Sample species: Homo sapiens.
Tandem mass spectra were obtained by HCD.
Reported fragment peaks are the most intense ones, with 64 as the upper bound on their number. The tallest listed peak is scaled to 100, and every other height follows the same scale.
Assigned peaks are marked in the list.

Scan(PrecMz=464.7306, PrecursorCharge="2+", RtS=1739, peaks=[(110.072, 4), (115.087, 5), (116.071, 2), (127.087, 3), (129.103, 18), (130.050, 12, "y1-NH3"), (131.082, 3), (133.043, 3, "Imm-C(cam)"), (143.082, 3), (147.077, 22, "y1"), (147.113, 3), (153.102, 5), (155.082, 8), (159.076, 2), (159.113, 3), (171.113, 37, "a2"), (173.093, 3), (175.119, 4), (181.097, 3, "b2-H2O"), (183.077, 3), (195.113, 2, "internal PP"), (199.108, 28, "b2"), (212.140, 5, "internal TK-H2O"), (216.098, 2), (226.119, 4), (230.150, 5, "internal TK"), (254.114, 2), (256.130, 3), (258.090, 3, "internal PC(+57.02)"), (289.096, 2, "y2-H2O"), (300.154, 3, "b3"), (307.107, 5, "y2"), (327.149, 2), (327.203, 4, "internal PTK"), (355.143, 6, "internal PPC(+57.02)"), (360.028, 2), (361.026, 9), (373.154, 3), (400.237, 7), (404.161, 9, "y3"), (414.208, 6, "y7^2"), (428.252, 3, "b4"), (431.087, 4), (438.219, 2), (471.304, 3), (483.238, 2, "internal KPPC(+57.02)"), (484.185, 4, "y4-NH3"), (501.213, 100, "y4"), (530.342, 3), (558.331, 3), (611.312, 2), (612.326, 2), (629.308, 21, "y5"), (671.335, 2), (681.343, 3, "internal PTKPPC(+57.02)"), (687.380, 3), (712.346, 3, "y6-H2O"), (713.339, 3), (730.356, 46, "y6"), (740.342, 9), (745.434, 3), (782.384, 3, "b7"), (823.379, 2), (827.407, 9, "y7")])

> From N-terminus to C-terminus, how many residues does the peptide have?
Residue count: 8.

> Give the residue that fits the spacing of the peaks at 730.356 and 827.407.
The gap equals 97.051 and corresponds to proline (P), which has a residue mass of 97.053.

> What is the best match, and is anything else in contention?
TPTKPPC(+57.02)Q
Posterior probability: 0.99

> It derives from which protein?
E1A-binding protein p400 (EP400, Q96L91), residues 3152 to 3159.